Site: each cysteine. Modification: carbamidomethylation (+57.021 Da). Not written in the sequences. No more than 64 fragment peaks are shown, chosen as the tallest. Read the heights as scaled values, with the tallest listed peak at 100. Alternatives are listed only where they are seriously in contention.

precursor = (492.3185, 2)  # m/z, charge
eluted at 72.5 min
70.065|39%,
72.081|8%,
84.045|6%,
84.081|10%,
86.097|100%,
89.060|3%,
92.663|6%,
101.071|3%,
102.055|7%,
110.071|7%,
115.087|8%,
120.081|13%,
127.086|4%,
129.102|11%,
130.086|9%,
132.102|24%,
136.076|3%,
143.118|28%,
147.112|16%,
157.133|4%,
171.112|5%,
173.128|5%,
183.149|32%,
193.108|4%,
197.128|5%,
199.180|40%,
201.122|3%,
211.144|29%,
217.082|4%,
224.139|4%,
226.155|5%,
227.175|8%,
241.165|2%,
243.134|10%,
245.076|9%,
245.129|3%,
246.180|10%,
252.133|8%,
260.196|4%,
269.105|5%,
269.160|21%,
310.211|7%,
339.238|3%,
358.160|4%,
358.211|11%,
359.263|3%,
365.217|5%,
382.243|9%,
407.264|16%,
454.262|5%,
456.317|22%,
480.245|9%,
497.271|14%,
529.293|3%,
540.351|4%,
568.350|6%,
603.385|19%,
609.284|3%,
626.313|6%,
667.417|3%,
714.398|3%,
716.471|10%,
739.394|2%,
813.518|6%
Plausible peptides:
  GLPLFPLVK (confidence 99%)
Molecular formula: C50H82N10O10; Calculated monoisotopic mass: 982.6215 Da; Matched intensity: 59%; Bonds covered: 7 of 8; Neutral mass: 982.622 Da; Order not fixed by the main ion series: G1-L2
Annotation: 70.065 (immonium P) | 72.081 (immonium V) | 84.081 (immonium K-NH3) | 86.097 (immonium L/I) | 120.081 (immonium F) | 129.102 (y1-H2O) | 130.086 (y1-NH3) | 143.118 (a2) | 147.112 (y1) | 171.112 (b2) | 183.149 (internal LP-CO) | 211.144 (internal LP) | 245.129 (internal FP) | 246.180 (y2) | 310.211 (internal PLV) | 358.211 (internal PLF) | 359.263 (y3) | 407.264 (y7++) | 456.317 (y4) | 568.350 (internal PLFPL) | 603.385 (y5) | 667.417 (internal PLFPLV) | 716.471 (y6) | 813.518 (y7)

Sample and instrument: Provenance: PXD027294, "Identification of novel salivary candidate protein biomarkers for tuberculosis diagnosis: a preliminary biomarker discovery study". This sample is of Homo sapiens origin. Recorded for this sample: material: saliva. Proteins were digested with trypsin. Instrument: Q Exactive (fragmentation by HCD).